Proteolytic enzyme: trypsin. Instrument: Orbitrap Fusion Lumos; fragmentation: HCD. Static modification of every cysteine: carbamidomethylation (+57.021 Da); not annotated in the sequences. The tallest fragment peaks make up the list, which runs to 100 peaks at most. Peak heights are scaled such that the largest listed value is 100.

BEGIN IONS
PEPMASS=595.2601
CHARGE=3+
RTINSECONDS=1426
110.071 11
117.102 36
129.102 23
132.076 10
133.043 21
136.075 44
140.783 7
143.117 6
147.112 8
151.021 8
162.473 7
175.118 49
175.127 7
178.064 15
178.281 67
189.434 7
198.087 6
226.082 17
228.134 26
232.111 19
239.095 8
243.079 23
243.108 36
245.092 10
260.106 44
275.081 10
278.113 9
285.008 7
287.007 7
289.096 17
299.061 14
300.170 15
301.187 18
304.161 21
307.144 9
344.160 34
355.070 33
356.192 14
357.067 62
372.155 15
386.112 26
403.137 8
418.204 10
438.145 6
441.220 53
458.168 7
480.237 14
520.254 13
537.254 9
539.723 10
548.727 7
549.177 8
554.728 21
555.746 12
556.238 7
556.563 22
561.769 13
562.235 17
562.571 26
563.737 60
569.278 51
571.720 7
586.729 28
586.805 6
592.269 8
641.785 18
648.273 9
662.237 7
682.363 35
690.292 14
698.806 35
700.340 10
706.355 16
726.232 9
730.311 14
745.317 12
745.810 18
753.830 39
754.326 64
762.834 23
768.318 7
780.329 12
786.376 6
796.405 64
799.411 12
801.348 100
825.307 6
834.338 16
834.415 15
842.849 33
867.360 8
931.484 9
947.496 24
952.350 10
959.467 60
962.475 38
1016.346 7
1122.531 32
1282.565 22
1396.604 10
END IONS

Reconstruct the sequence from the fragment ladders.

The precursor at m/z 595.2601 with charge 3+ has a neutral mass of 1782.758 Da.

For the y series, read from the C-terminus and start from water plus a proton (19.018):
y1 175.118: +156.100 = R
y2 304.161: +129.043 = E
y3 441.220: +137.059 = H
y4 569.278: +128.058 = Q
y5 682.363: +113.085 = L/I
y6 796.405: +114.042 = N
y7 959.467: +163.062 = Y
y8 1122.531: +163.064 = Y
y9 1282.565: +160.034 = C(+57.02)
y10 1396.604: +114.039 = N
The gap from the last y ion to the whole peptide (MH+) is 387.16, which corresponds to an open gap

b ions in order from the N-terminus, measured from a proton (1.007):
b2 260.106: +259.099 = a gap that could be C(+57.02) + V, or M + Q
b(n) 662.237: +402.131 = an open gap
b(n) 825.307: +163.070 = Y

Given the precursor mass, the b ion at 260.106 and the y ion at 1396.604 break bonds that are 128.06 apart: Q

These singly charged ions give only part of the sequence: (259.099 Da)QNCYYNLQHER. L stands for leucine or isoleucine, which have the same mass.

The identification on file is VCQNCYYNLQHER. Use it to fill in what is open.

VC[Carbamidomethyl] weighs 259.099, for the gap of 259.099.
The whole peptide comes to 1782.757 Da, against 1782.758 measured.

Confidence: 99%
Fragment matches:
H immonium 110.071
C(cam) immonium 133.043
Y immonium 136.075
y1 175.118
a2 232.111
b2 260.106
y2 304.161
int NLQ 356.192
int CQN 403.137
int NCY 438.145
y3 441.220
y7++ 480.237
y8++ 561.769
y12+++ 562.235
y12+++ isotope 562.571
y4 569.278
y9++ 641.785
b5 662.237
y5 682.363
y10-NH3++ 690.292
y10++ 698.806
y11-H2O++ 753.830
y11-NH3++ 754.326
y11++ 762.834
y6 796.405
b6 825.307
y12-NH3++ 834.338
y12++ 842.849
y7 959.467
y8 1122.531
y9 1282.565
y10 1396.604